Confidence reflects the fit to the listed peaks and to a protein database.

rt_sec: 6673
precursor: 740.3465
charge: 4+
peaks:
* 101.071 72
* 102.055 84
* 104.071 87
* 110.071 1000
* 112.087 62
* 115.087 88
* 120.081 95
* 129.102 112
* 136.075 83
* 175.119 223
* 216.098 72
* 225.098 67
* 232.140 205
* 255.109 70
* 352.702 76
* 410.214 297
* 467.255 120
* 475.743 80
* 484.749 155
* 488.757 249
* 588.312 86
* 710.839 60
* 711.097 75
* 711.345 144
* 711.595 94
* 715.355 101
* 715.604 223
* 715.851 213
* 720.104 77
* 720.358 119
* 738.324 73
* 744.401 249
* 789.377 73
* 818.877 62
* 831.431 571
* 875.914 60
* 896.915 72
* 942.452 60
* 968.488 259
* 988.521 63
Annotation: 175.119 [y1]; 232.140 [y2]; 588.312 [y5]; 744.401 [y7]; 831.431 [y8]; 968.488 [y9]; 484.749 [y9^2]; 942.452 [y18^2]; 475.743 [y9-H2O^2]; 255.109 [b2-NH3]; 488.757 [b8-H3PO4^2]; 789.377 [b14-H3PO4^2]; 896.915 [b16-H3PO4^2]; 715.604 [prec-H3PO4^4]; 216.098 [internal SQ]; 225.098 [internal HS]; 101.071 [imm. Q]; 102.055 [imm. E]; 110.071 [imm. H]; 112.087 [imm. R-NH3]; 715.851 [prec-H3PO4^4 isotope]
Sequence: RDRPRQ(deam)PS(ph)PSQSSDSQVHSGVQVEGR with an M+1 precursor - high
Chemical formula: C115H190N43O47P; Calculated mass: 2956.3537 Da; Share of listed intensity explained: 69%; Backbone bonds with an ion: 7 of 25; Observed mass: 2957.357 Da (M+1 peak); Order taken from the database: R1-S8, P9-V17, G20-V21, Q22-E24

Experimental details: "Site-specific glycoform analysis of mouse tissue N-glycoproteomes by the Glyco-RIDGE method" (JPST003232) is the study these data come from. The sample was sourced from Mus musculus. Sample conditions: material: stomach. Protease used: trypsin. Run on LTQ Orbitrap Velos.